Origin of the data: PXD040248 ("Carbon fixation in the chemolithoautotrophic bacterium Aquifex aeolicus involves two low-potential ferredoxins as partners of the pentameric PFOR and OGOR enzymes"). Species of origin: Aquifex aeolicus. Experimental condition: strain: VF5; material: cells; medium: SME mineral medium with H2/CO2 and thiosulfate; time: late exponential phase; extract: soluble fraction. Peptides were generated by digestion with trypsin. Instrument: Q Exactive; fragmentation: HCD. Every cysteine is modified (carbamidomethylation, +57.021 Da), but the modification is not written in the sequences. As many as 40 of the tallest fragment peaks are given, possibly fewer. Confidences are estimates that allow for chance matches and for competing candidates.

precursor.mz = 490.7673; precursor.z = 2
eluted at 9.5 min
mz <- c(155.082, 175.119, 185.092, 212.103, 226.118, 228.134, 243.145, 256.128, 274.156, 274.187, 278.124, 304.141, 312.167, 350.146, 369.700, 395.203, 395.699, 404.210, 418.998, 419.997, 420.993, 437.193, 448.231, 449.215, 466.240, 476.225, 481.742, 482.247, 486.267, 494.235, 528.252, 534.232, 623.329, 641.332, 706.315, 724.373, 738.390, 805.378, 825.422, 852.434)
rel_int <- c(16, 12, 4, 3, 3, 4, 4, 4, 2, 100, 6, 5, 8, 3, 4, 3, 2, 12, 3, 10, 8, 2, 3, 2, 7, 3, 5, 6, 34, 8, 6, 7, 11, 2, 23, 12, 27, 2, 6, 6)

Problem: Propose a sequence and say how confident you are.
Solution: KNPIHSER
How sure: near certain

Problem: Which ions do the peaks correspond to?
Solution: y1 175.12; b2-NH3 226.12; b2 243.15; y5-H2O 2+ 312.17; y6 2+ 369.70; b7-NH3 2+ 395.20; y4 528.25; y5-H2O 623.33; y5 641.33; y6 738.39; y7 852.43

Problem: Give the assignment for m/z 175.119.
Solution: The ion y1 accounts for m/z 175.119: the last residue (R), charge 1+.

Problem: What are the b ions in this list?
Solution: b2.